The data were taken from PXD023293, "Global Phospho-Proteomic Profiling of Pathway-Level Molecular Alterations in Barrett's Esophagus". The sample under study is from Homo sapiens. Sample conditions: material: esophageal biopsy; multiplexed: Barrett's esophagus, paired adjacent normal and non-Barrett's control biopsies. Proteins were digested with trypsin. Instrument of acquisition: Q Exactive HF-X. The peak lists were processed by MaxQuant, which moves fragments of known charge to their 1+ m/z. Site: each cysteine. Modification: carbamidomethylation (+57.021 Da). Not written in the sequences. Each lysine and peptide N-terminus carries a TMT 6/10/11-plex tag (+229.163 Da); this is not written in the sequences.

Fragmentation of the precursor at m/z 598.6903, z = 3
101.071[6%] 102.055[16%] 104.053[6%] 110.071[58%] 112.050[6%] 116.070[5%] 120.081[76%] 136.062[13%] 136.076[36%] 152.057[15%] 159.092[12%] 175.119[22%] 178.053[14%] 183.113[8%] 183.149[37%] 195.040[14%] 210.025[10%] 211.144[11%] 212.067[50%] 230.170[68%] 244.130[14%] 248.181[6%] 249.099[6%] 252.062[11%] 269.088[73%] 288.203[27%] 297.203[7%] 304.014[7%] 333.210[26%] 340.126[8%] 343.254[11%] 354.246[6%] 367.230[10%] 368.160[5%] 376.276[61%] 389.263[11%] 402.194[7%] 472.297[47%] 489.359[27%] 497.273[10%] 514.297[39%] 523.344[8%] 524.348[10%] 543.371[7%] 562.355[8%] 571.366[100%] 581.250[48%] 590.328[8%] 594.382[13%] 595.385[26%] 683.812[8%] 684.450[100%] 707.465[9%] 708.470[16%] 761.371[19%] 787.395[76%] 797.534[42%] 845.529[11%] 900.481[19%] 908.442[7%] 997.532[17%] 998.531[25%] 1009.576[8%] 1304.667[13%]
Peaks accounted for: 175.119 is y1 +R; 288.203 is y2 +L; 514.297 is y4 +PE; 787.395 is y7 +GSE; 900.481 is y8 +L; 997.532 is y9 +P; 343.254 is b1 +I; 472.297 is b2 +E; 571.366 is b3 +V; 684.450 is b4 +L; 797.534 is b5 +L; 497.273 is y4-17; 543.371 is a3; 102.055 is immonium E; 230.170 is tag ion
Interpretation: IEVLLPLGSEPELR 99%
Mods: only the fixed ones; Elemental formula: C79[13C]4H141N18[15N]O24; Explained intensity: 40%; Cleavages seen: 10 of 13; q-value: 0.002; Observed mass: 1793.049 Da; Cleavage: one end was not made by the enzyme; Order not fixed by the main ion series: G8-E10, P11-E12